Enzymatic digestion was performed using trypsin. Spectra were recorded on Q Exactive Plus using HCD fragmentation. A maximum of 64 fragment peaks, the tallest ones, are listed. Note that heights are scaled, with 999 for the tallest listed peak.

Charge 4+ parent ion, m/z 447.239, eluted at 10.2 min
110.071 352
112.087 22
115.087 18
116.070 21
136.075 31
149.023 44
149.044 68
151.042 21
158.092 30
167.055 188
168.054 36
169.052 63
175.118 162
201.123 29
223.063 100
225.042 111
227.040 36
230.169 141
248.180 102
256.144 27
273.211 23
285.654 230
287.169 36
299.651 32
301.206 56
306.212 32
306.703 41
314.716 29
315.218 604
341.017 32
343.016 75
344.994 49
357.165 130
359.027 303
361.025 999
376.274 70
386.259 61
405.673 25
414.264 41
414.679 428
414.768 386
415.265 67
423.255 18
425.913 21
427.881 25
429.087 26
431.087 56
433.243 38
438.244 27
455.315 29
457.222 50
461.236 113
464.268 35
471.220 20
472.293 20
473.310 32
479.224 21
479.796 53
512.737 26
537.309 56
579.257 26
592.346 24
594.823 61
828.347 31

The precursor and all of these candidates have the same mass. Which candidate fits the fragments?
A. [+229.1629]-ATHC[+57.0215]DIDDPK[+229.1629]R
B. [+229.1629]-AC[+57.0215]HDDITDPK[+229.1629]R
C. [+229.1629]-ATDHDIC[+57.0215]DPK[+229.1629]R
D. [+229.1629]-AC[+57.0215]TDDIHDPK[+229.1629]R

B - [+229.1629]-AC[+57.0215]HDDITDPK[+229.1629]R. For the b and y ions, the match counts are 5 for A, 14 for B, 4 for C and 5 for D.

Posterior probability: 99%
Peak assignments:
110.071 → imm H
112.087 → imm R-NH3
158.092 → y1-NH3
175.118 → y1
230.169 → intact tag
273.211 → a1
299.651 → b3++
301.206 → b1
306.703 → y3-NH3++
315.218 → y3++
357.165 → b4++
405.673 → b5-H2O++
414.679 → b5++
423.255 → y5++
433.243 → a2
461.236 → b2
471.220 → b6++
479.796 → y6++
512.737 → b7-H2O++
537.309 → y7++
579.257 → b8++
594.823 → y8++
828.347 → b5